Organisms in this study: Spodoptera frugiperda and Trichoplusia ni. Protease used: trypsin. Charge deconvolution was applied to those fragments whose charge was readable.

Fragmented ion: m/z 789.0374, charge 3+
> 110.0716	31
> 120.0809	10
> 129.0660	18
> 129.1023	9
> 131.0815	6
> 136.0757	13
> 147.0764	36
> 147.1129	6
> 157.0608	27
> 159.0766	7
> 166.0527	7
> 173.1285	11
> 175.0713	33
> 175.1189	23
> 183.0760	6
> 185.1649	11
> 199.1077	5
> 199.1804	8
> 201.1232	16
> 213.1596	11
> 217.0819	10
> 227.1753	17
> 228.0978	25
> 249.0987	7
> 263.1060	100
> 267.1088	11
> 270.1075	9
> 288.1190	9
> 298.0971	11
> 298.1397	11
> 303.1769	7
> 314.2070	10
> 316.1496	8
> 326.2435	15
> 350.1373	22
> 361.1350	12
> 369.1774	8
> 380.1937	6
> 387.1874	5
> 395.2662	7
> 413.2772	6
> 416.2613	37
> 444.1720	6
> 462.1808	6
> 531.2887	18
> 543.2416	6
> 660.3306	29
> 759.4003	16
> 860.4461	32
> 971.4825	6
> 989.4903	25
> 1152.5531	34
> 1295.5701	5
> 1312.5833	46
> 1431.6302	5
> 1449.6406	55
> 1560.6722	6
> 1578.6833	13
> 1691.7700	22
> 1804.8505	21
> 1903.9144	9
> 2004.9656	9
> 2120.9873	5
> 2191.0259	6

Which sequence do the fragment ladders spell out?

Precursor m/z = 789.0374, charge = 3+, neutral mass = 2364.090 Da.

y ladder as read from the C-terminus, with water plus a proton (19.018) as the base:
y1 175.1189: +156.1011 = R
y2 303.1769: +128.0580 = Q
y3 416.2613: +113.0844 = L/I
y4 531.2887: +115.0274 = D
y5 660.3306: +129.0419 = E
y6 759.4003: +99.0697 = V
y7 860.4461: +101.0458 = T
y8 989.4903: +129.0442 = E
y9 1152.5531: +163.0628 = Y
y10 1312.5833: +160.0302 = C(+57.02)
y11 1449.6406: +137.0573 = H
y12 1578.6833: +129.0427 = E
y13 1691.7700: +113.0867 = L/I
y14 1804.8505: +113.0805 = L/I
y15 1903.9144: +99.0639 = V
y16 2004.9656: +101.0512 = T
Remainder from the last y ion to MH+: 360.13 = an unassigned stretch

Reading the b ions from the N-terminus, with a proton (1.007) as the start:
b2 175.0713: +174.0640 = maybe S + S
b? 361.1350: +186.0637 = a gap that could be W, or A + D, or E + G
b? 462.1808: +101.0458 = T

These steps get as far as [174.0640][186.0637]TVLLEHC(cam)YETVEDLQR, leaving the gaps open. Each L may be isoleucine.

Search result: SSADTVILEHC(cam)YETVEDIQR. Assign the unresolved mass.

174.0640: SS, 174.064 by calculation
186.0637: AD, 186.064 by calculation
Its calculated mass is 2364.090 Da, and the precursor gives 2364.090.

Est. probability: 0.99
Annotation: 110.0716 immonium H, 131.0815 int. SA-CO, 136.0757 immonium Y, 147.0764 a2, 157.0608 b2-H2O, 159.0766 int. SA, 173.1285 int. TV-CO, 175.0713 b2, 175.1189 y1, 185.1649 int. VI-CO, 199.1804 int. IL-CO, 201.1232 int. TV, 213.1596 int. VI, 217.0819 int. DT, 227.1753 int. IL, 228.0978 b3-H2O, 249.0987 int. EH-H2O, 267.1088 int. EH, 270.1075 int. ADT-H2O, 288.1190 int. ADT, 298.0971 int. HC(cam), 298.1397 int. DTV-H2O, 303.1769 y2, 314.2070 int. TVI, 316.1496 int. DTV, 326.2435 int. VIL, 361.1350 b4, 380.1937 int. LEH, 387.1874 int. ADTV, 416.2613 y3, 444.1720 b5-H2O, 462.1808 b5, 531.2887 y4, 543.2416 b6-H2O, 660.3306 y5, 759.4003 y6, 860.4461 y7, 971.4825 y8-H2O, 989.4903 y8, 1152.5531 y9, 1312.5833 y10, 1431.6302 y11-H2O, 1449.6406 y11, 1560.6722 y12-H2O, 1578.6833 y12, 1691.7700 y13, 1804.8505 y14, 1903.9144 y15, 2004.9656 y16